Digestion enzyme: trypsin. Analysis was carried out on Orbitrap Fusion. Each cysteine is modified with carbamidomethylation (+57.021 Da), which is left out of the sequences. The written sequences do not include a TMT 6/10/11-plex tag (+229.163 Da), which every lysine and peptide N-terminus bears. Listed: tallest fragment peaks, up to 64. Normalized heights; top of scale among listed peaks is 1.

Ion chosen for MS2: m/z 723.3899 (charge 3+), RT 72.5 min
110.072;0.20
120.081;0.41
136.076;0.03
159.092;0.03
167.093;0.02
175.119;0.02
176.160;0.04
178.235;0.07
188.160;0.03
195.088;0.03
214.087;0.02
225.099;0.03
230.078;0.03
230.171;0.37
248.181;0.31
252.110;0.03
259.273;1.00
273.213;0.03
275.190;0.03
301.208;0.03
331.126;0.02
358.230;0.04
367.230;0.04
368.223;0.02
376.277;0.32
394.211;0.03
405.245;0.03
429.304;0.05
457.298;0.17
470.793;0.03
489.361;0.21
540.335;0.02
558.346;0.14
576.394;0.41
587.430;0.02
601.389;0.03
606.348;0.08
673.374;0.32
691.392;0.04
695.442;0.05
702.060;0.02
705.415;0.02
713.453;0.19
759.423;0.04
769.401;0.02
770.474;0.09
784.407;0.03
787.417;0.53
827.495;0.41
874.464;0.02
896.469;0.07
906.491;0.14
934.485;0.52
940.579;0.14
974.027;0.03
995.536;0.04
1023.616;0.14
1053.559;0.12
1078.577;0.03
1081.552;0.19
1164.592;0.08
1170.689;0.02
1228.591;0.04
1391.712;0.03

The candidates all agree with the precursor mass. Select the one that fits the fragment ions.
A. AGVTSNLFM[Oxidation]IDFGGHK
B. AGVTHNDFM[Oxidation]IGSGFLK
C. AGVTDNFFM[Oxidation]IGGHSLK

Select C (AGVTDNFFM[Oxidation]IGGHSLK). Matched b and y ions: 7 for A, 7 for B and 17 for C.

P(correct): 99%
Marked peaks: y1+ (376.277) | y2+ (489.361) | y3+ (576.394) | y4+ (713.453) | y5+ (770.474) | y6+ (827.495) | y7+ (940.579) | y7++ (470.793) | b1+ (301.208) | b2+ (358.230) | b3+ (457.298) | b4+ (558.346) | b5+ (673.374) | b6+ (787.417) | b7+ (934.485) | b8+ (1081.552) | b9+ (1228.591) | y4-H2O+ (695.442) | y6-H2O++ (405.245) | y8-CH4SO+ (1023.616) | y9-CH4SO+ (1170.689) | b4-H2O+ (540.335) | b6-H2O+ (769.401) | b9-CH4SO+ (1164.592) | b12-CH4SO+ (1391.712) | a1+ (273.213) | a3+ (429.304) | a6+ (759.423) | a7+ (906.491) | a8+ (1053.559) | p-CH4SO+++ (702.060) | GH-CO internal (167.093) | GH internal (195.088) | HS internal (225.099) | DN internal (230.078) | GGH internal (252.110) | TDN internal (331.126) | imm(H) (110.072) | imm(F) (120.081) | whole tag (230.171)